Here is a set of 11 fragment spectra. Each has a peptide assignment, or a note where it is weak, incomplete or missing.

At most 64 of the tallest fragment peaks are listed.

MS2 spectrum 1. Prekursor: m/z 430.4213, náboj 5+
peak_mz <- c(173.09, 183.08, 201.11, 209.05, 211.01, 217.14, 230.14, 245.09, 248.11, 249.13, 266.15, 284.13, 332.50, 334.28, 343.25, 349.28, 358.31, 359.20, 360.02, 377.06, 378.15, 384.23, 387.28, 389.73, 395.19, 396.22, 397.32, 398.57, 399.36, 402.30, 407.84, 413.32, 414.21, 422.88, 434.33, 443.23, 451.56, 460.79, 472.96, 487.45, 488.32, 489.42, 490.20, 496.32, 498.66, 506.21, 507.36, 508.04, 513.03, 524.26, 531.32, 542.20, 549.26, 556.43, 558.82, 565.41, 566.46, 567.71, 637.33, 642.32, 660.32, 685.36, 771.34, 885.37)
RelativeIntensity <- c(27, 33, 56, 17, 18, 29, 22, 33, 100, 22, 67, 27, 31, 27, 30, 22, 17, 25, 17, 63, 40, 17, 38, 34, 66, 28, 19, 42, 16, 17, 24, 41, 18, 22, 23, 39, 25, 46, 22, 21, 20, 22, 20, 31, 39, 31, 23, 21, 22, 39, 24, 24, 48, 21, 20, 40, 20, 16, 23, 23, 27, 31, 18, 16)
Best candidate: K(+8.01)EEEK(+8.01)MEVDEAEK(+8.01)K(+8.01)EEK(+8.01)
Confidence in the match: very high, 99%
Bond coverage: 13 of 16
Annotation: 248.11 b2-H2O+; 266.15 b2+; 284.13 y2+; 343.25 y5++; 395.19 b3+; 407.84 y6++; 413.32 y3+; 443.23 y7++; 460.79 b7++; 506.21 b4-H2O+; 508.04 y8++; 524.26 b4+; 531.32 y4-H2O+; 549.26 y4+; 558.82 b9-H2O++; 565.41 y9++; 642.32 b5-H2O+; 660.32 b5+; 685.36 y5+; 885.37 y7+

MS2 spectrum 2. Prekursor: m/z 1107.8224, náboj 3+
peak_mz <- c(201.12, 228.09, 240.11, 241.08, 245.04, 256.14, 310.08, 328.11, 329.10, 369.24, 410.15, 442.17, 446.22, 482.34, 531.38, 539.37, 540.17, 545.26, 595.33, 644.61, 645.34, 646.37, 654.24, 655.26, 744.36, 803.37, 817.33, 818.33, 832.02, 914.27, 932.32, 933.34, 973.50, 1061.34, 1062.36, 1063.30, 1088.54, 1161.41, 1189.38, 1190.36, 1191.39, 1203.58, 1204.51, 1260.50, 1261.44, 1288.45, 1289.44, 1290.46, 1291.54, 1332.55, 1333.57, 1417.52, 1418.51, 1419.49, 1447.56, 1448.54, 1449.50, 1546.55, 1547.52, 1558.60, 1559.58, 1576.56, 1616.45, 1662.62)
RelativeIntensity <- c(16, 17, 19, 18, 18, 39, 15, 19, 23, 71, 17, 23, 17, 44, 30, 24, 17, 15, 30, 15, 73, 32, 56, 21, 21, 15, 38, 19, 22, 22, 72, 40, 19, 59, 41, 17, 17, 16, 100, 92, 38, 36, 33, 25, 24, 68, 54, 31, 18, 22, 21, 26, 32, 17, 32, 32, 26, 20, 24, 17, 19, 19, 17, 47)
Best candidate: R(+10.01)QDEDYDEQVEESLQDEDDNDVYILTK(+8.01)
Confidence in the match: very high, 99%
Bond coverage: 18 of 26
Annotation: 256.14 y2+; 328.11 b5++; 369.24 y3+; 410.15 b3+; 482.34 y4+; 531.38 b8++; 595.33 b9++; 644.61 b10++; 645.34 y5+; 646.37 y5+ isotope; 654.24 b5+; 655.26 b5+ isotope; 744.36 y6+; 817.33 b6+ or b13++; 914.27 b7-H2O+; 932.32 b7+; 933.34 b7+ isotope; 973.50 y8+; 1061.34 b8+; 1062.36 b8+ isotope; 1088.54 y9+; 1161.41 a9+; 1189.38 b9+; 1190.36 b9+ isotope; 1203.58 y10+; 1204.51 y10+ isotope; 1260.50 a10+; 1288.45 b10+; 1332.55 y11+; 1333.57 y11+ isotope; 1417.52 b11+; 1447.56 y12+; 1448.54 y12+ isotope; 1546.55 b12+; 1547.52 b12+ isotope

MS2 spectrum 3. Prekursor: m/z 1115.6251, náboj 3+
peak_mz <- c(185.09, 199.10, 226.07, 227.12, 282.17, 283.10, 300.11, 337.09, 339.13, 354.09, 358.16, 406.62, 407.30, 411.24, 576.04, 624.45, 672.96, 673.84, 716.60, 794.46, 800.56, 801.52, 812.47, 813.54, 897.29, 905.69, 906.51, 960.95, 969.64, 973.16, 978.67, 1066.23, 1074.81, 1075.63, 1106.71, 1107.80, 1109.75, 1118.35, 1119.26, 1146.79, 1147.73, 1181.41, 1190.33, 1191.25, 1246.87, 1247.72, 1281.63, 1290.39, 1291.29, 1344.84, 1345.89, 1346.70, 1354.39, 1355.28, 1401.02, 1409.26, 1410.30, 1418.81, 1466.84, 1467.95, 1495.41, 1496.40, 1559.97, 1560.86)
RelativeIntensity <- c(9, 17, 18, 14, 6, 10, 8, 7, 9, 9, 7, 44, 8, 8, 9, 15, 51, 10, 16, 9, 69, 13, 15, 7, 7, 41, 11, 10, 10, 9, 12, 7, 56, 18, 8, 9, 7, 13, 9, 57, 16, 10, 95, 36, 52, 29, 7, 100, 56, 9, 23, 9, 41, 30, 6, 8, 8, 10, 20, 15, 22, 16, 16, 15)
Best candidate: ILEGPQQSLSGSPLQPIPASPPPQIPPGLR(+10.01)PR(+10.01)
Confidence in the match: very high, 99%
Bond coverage: 20 of 31
Annotation: 185.09 y1+; 199.10 a2+; 282.17 y2+; 358.16 y6++; 406.62 y7++; 576.04 y10++; 624.45 y11++; 672.96 y12++; 716.60 y13++; 794.46 y7-H2O+; 800.56 y15++; 812.47 y7+; 813.54 y7+ isotope; 905.69 y17++; 969.64 y18++; 1074.81 y20++; 1118.35 y21++; 1146.79 y22++ or b23++; 1181.41 y23-H2O++; 1190.33 y23++; 1246.87 y24++; 1290.39 y25++; 1344.84 y12+; 1354.39 y26++; 1409.26 y27-H2O++; 1466.84 y28++; 1495.41 y29++; 1559.97 y30++

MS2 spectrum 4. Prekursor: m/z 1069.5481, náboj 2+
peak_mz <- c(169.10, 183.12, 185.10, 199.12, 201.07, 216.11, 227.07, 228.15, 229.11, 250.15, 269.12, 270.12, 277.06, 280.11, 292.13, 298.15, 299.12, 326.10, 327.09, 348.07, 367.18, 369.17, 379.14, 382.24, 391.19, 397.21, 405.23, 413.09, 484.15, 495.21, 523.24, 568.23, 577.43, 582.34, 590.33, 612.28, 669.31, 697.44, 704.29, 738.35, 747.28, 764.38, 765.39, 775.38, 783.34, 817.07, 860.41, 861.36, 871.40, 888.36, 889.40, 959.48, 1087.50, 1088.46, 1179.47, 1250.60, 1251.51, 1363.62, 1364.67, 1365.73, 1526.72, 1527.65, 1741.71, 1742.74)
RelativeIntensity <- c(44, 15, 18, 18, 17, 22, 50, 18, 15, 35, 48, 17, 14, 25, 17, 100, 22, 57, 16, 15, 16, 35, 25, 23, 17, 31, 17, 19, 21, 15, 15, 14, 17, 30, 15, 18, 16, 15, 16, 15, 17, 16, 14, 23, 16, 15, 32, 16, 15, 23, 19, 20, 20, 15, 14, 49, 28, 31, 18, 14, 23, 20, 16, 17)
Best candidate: APEVSQYIYQVYDSILK(+8.01)N
Confidence in the match: very high, 99%
Bond coverage: 15 of 17
Annotation: 169.10 b2+; 269.12 y2+; 280.11 b3-H2O+; 298.15 b3+; 369.17 a4+; 379.14 b4-H2O+; 382.24 y3+; 397.21 b4+; 484.15 b5+; 495.21 y4+; 582.34 y5+; 612.28 b6+; 697.44 y6+; 747.28 a7+; 764.38 y12++; 775.38 b7+; 860.41 y7+; 861.36 y7+ isotope; 871.40 b8-NH3+; 888.36 b8+; 959.48 y8+; 1087.50 y9+; 1088.46 y9+ isotope; 1179.47 b10+; 1250.60 y10+; 1251.51 y10+ isotope; 1363.62 y11+; 1364.67 y11+ isotope; 1526.72 y12+; 1527.65 y12+ isotope; 1741.71 y14+; 1742.74 y14+ isotope

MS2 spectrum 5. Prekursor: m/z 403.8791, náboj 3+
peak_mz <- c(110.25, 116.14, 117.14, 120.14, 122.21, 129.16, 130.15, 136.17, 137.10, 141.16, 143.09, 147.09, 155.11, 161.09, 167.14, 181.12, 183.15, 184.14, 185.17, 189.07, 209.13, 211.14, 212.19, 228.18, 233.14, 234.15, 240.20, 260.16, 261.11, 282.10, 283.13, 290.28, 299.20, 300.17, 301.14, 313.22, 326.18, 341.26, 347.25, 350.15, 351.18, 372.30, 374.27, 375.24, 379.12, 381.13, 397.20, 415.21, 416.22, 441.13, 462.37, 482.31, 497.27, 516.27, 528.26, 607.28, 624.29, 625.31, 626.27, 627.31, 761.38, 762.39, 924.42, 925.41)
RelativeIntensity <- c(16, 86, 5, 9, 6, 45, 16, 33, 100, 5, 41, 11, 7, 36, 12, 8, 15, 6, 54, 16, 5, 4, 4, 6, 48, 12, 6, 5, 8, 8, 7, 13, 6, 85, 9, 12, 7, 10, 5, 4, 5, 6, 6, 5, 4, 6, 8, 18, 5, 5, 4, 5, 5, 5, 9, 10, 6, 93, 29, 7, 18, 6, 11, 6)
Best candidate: STPYK(+8.01)PIDDR(+10.01)
Confidence in the match: very high, 99%
Bond coverage: 8 of 9
Annotation: 136.17 imm Y; 161.09 a2+; 167.14 y1-H2O+; 185.17 y1+; 189.07 b2+; 282.10 y2-H2O+; 300.17 y2+; 313.22 y5++; 341.26 y8+++; 381.13 y6++; 397.20 y3-H2O+; 415.21 y3+; 416.22 y3+ isotope; 528.26 y4+; 607.28 y5-H2O+; 625.31 y5+; 626.27 y5+ isotope; 761.38 y6+; 762.39 y6+ isotope; 924.42 y7+; 925.41 y7+ isotope

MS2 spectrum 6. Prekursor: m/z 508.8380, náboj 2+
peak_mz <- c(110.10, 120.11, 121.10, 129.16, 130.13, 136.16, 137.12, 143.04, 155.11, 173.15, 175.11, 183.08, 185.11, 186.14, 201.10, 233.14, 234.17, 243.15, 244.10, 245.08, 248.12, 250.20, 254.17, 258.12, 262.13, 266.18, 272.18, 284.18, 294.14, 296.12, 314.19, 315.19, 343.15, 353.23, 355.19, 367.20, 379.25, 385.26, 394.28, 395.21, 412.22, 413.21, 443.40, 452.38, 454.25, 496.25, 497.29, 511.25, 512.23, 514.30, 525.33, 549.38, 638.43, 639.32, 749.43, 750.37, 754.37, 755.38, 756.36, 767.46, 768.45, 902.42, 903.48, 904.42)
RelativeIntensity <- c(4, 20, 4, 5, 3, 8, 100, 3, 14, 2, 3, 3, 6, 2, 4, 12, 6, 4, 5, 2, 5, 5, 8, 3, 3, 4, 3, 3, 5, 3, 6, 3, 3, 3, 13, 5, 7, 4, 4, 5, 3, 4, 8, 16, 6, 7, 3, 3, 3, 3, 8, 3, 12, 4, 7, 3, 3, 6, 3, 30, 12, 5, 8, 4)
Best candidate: IK(+8.01)EIAVTVK(+8.01)
Confidence in the match: very high, 99%
Bond coverage: 8 of 8
Annotation: 137.12 y1-H2O+; 155.11 y1+; 233.14 b2-NH3+; 250.20 b2+; 254.17 y2+; 355.19 y3+; 379.25 b3+; 443.40 y8-H2O++; 452.38 y8++; 454.25 y4+; 525.33 y5+; 638.43 y6+; 639.32 y6+ isotope; 749.43 y7-H2O+; 767.46 y7+; 768.45 y7+ isotope; 903.48 y8+; 904.42 y8+ isotope

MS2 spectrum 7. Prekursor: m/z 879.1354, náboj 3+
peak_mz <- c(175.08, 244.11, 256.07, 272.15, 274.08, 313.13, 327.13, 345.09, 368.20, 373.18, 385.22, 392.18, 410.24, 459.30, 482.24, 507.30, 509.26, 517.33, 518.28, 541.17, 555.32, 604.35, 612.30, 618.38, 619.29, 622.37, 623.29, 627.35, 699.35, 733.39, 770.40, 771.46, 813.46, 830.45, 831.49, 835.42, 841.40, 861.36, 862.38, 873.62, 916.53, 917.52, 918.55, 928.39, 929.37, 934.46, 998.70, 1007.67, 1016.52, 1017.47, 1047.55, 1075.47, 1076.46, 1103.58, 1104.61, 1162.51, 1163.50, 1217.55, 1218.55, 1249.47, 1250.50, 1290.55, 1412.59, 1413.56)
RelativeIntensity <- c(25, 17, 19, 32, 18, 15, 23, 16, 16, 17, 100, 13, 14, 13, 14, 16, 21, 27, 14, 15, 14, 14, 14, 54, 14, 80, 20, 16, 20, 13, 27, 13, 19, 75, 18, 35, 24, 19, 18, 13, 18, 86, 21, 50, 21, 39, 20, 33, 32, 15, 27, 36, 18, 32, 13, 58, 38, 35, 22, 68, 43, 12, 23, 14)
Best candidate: K(+8.01)GTDVLPSQIDQQNSVSPDTPVR(+10.01)K(+8.01)
Confidence in the match: very high, 99%
Bond coverage: 15 of 23
Annotation: 392.18 b4-H2O+; 410.24 b4+; 509.26 b5+; 517.33 y4+; 604.35 b6-H2O+; 618.38 y5+; 619.29 y5+ isotope; 622.37 b6+; 623.29 b6+ isotope; 733.39 y6+; 813.46 y7-NH3+; 830.45 y7+; 831.49 y7+ isotope; 916.53 b9-H2O+; 917.52 y8+; 918.55 y8+ isotope; 934.46 b9+; 1007.67 y18++; 1016.52 y9+; 1017.47 y9+ isotope; 1047.55 b10+; 1103.58 y10+; 1104.61 y10+ isotope; 1162.51 b11+; 1163.50 b11+ isotope; 1217.55 y11+; 1218.55 y11+ isotope; 1290.55 b12+

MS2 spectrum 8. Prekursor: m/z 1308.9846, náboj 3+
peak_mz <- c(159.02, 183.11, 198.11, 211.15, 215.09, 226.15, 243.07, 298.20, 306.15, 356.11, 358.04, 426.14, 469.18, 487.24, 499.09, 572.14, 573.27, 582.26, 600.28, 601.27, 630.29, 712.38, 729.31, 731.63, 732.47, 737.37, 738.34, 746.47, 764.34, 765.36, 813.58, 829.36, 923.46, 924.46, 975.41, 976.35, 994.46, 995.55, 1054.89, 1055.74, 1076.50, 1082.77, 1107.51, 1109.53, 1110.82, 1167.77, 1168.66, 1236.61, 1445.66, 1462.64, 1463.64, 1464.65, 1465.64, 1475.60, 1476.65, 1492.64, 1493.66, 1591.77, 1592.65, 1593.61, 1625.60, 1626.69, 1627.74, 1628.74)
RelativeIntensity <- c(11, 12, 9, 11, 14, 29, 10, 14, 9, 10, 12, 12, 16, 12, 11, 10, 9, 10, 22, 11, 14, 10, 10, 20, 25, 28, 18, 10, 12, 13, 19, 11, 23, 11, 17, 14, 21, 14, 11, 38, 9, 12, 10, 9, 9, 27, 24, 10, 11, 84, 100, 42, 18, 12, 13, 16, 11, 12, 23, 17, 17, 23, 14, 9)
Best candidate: ELEDLEVDGQK(+8.01)VEVPQPLSWYPEELAWHTNLSR(+10.01)
Confidence in the match: very high, 99%
Bond coverage: 14 of 32
Annotation: 159.02 imm W; 215.09 a2+; 243.07 b2+; 469.18 b4-H2O+; 487.24 b4+; 582.26 b5-H2O+ or y5-H2O+; 600.28 y5+ or b5+; 729.31 b6+; 737.37 y6+; 738.34 y6+ isotope; 813.58 y13++; 923.46 y7+; 924.46 y7+ isotope; 994.46 y8+; 995.55 y8+ isotope; 1054.89 y17++; 1107.51 y9+; 1109.53 y28+++ or b28+++; 1167.77 y19++; 1236.61 y10+; 1445.66 y12-NH3+; 1462.64 y12+; 1463.64 y24++; 1475.60 b13-NH3+; 1476.65 b13-NH3+ isotope; 1492.64 b13+; 1493.66 b13+ isotope; 1591.77 b14+

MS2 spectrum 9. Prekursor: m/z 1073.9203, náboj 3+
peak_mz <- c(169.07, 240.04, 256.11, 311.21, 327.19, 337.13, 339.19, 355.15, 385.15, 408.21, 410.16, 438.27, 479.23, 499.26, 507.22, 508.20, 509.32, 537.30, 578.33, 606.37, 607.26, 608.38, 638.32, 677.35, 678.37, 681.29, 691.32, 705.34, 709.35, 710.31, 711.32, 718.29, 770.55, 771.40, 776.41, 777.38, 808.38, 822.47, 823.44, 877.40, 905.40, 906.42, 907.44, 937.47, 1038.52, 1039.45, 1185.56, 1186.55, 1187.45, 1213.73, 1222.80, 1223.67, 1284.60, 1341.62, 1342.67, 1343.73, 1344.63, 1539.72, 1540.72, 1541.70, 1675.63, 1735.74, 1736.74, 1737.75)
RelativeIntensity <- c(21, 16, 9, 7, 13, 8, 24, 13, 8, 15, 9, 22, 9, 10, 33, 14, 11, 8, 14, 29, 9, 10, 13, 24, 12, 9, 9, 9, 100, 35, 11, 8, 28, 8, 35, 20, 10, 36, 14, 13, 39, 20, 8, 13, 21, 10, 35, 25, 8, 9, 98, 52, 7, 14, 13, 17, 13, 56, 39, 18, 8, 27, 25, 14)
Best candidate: no peptide assigned

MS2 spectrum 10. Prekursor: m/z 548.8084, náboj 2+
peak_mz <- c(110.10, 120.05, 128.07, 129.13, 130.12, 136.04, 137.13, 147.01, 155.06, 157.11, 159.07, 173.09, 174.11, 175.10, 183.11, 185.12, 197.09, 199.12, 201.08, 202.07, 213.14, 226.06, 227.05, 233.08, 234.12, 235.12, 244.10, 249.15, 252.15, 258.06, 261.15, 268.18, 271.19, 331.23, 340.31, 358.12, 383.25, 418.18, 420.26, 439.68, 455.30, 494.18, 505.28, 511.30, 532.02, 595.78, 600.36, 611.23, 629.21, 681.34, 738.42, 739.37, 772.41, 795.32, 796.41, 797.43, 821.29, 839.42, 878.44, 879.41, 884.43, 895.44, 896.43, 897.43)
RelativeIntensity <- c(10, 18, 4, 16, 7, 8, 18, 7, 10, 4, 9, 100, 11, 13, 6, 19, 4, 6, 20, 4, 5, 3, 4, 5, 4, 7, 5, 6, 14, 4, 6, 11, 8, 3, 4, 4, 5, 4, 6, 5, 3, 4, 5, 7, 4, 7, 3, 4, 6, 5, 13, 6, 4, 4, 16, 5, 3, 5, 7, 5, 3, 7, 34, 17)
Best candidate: SIGTGGIQDLK(+8.01)
Confidence in the match: very high, 99%
Bond coverage: 9 of 10
Annotation: 137.13 y1-H2O+; 155.06 y1+; 173.09 a2+; 183.11 b2-H2O+; 201.08 b2+; 258.06 b3+; 268.18 y2+; 331.23 a4+; 383.25 y3+; 505.28 y10++; 511.30 y4+; 681.34 y6+; 738.42 y7+; 739.37 y7+ isotope; 839.42 y8+; 878.44 y9-H2O+; 896.43 y9+; 897.43 y9+ isotope

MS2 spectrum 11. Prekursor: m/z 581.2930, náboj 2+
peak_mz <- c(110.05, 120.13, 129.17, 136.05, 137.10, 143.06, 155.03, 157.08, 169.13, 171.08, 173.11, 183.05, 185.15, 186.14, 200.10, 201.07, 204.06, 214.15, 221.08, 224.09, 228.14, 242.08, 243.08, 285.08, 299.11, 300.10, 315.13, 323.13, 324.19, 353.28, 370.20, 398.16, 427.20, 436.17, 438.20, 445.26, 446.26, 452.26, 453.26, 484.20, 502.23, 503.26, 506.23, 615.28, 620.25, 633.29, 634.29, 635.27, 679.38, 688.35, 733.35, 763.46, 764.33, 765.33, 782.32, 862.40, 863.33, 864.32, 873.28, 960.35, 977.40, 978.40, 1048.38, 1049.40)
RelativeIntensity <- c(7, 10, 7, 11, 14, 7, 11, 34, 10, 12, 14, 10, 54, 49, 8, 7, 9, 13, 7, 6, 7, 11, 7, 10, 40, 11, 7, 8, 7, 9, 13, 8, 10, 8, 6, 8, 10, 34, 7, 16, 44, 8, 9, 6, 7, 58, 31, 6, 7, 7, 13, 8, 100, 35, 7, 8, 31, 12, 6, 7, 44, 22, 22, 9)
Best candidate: LANVMMGPYR(+10.01)
Confidence in the match: very high, 99%
Bond coverage: 7 of 9
Annotation: 136.05 imm Y; 157.08 a2+; 185.15 y1+ or b2+; 299.11 b3+; 370.20 a4+; 398.16 b4+; 427.20 y3-H2O+; 445.26 y3+; 484.20 y4-H2O+; 502.23 y4+; 503.26 y4+ isotope; 615.28 y5-H2O+; 633.29 y5+; 634.29 y5+ isotope; 764.33 y6+; 765.33 y6+ isotope; 863.33 y7+; 864.32 y7+ isotope; 977.40 y8+; 978.40 y8+ isotope; 1048.38 y9+; 1049.40 y9+ isotope

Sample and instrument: Organism: Homo sapiens. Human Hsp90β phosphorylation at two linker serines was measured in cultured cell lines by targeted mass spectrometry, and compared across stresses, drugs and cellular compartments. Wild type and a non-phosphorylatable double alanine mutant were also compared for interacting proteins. Tandem mass spectra were obtained on Orbitrap Fusion. The fragment scans are low resolution (about ±0.5 m/z).